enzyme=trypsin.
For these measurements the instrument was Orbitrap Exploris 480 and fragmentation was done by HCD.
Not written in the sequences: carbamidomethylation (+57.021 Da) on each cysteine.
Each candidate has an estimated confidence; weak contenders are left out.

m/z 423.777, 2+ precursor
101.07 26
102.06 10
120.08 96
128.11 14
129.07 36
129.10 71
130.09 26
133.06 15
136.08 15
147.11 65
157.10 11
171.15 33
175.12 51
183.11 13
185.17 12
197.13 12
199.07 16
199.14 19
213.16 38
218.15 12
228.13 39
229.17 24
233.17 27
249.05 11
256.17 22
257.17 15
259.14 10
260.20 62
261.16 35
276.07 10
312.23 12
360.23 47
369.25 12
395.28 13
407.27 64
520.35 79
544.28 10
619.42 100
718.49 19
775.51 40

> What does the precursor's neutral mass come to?
Applying (m/z − 1.00728) × 2 yields 845.539 Da.

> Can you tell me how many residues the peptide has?
8 residues.

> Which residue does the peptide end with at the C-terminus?
Residue: lysine (K).

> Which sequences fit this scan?
AGVVLFLK, probability 0.99

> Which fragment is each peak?
y1 +K 147.11
y2 +L 260.20
y3 +F 407.27
y4 +L 520.35
y5 +V 619.42
y6 +V 718.49
y7 +G 775.51
b2 +AG 129.07
b3 +V 228.13
y1-H2O 129.10
y1-NH3 130.09
a2 101.07
internal-GV 157.10
internal-VV-CO 171.15
internal-VL-CO 185.17
internal-VV 199.14
internal-VL 213.16
internal-LF-CO 233.17
internal-GVV 256.17
internal-LF 261.16
internal-VVL 312.23
internal-VLF 360.23
internal-GVVL 369.25
immonium F 120.08

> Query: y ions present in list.
y1, y2, y3, y4, y5, y6 and y7.